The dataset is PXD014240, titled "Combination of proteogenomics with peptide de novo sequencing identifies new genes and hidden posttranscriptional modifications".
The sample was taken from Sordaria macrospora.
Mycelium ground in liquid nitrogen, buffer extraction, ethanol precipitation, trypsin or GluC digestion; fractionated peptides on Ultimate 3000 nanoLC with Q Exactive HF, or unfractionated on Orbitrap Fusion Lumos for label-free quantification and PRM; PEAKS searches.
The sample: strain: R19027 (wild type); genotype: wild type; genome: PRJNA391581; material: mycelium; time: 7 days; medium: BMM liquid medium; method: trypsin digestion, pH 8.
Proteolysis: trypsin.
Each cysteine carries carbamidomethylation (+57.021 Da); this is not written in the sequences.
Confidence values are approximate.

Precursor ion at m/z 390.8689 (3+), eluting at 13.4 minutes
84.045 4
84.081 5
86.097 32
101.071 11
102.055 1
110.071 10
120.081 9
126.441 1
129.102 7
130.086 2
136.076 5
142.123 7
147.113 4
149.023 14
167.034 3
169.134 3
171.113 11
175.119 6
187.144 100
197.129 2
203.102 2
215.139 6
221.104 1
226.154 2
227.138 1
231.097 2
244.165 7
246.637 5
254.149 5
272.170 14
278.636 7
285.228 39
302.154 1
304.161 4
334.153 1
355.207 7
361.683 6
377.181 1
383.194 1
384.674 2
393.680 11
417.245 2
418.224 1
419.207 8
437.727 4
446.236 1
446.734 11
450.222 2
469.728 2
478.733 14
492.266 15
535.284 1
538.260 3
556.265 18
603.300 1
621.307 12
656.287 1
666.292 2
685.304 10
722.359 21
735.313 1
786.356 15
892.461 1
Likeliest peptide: TIGLTEHM(ox)PR (confidence 99%)
Calculated monoisotopic mass: 1169.5863 Da; Error: -1.2 ppm; Explained intensity: 73%; Bond coverage: 7 of 9; Protein match: Histidinol-phosphatase (SMACR_00763, A0A8S8ZXN0); Residues: 35-44; Species: Sordaria macrospora; Order not shown by the fragments: T1-I2, G3-L4
Assigned peaks:
84.045 4 imm E-H2O
84.081 5 n/a
86.097 32 imm L/I
101.071 11 n/a
102.055 1 imm E
110.071 10 imm H
120.081 9 n/a
126.441 1 n/a
129.102 7 n/a
130.086 2 n/a
136.076 5 n/a
142.123 7 n/a
147.113 4 n/a
149.023 14 n/a
167.034 3 n/a
169.134 3 n/a
171.113 11 int(IG)
175.119 6 y1
187.144 100 a2
197.129 2 b2-H2O
203.102 2 int(TE-CO)
215.139 6 b2
221.104 1 n/a
226.154 2 n/a
227.138 1 n/a
231.097 2 int(TE)
244.165 7 a3
246.637 5 y4-CH4SO^2
254.149 5 b3-H2O
272.170 14 y2
278.636 7 y4^2
285.228 39 n/a
302.154 1 n/a
304.161 4 n/a
334.153 1 y5-H2O^2
355.207 7 y3-CH4SO
361.683 6 y6-CH4SO^2
377.181 1 n/a
383.194 1 n/a
384.674 2 y6-H2O^2
393.680 11 y6^2
417.245 2 n/a
418.224 1 n/a
419.207 8 y3
437.727 4 n/a
446.236 1 n/a
446.734 11 y8-CH4SO^2
450.222 2 b8^2
469.728 2 y8-H2O^2
478.733 14 y8^2
492.266 15 y4-CH4SO
535.284 1 n/a
538.260 3 n/a
556.265 18 y4
603.300 1 n/a
621.307 12 y5-CH4SO
656.287 1 n/a
666.292 2 n/a
685.304 10 y5
722.359 21 y6-CH4SO
735.313 1 n/a
786.356 15 y6
892.461 1 y8-CH4SO